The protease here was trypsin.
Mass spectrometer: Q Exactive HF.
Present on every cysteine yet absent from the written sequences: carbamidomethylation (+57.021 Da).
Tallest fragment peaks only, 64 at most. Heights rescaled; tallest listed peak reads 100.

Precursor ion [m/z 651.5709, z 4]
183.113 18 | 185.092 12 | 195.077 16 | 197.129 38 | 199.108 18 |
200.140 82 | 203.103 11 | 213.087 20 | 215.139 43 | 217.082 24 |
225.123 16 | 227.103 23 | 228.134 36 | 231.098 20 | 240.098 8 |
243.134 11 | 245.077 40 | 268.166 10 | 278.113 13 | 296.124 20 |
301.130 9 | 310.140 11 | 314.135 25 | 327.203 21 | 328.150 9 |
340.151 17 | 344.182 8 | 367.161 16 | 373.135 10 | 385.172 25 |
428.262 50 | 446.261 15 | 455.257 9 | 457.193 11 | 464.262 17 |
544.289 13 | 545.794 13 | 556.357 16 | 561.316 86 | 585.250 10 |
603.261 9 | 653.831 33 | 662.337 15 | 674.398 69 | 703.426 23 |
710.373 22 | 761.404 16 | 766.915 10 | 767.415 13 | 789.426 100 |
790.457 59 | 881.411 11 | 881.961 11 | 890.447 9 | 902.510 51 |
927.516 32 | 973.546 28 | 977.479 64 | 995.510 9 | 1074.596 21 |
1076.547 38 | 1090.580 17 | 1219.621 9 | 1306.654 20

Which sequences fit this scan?
EIDEQPETELLSEYHSFKPVGR 0.99

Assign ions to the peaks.
215.139 [a2+], 225.123 [b2-H2O+], 243.134 [b2+], 310.140 [internal PET-H2O], 328.150 [internal PET], 340.151 [b3-H2O+], 344.182 [internal TEL], 373.135 [internal DEQ], 428.262 [y4+], 455.257 [y8-H2O++], 457.193 [internal PETE], 464.262 [y8++], 545.794 [y9++], 556.357 [y5+], 653.831 [y11++], 703.426 [y6+], 710.373 [y12++], 766.915 [y13++], 767.415 [y13++ 13C], 790.457 [y7+], 881.961 [y15++], 927.516 [y8+], 1090.580 [y9+], 1219.621 [y10+], 1306.654 [y11+]
Likely interfering peptide: NLVSEVTDAVEK [z=2] - 228.134 [b2+], 327.203 [b3+], 446.261 [y4+], 662.337 [y6+], 761.404 [y7+], 890.447 [y8+], 977.479 [y9+], 1076.547 [y10+]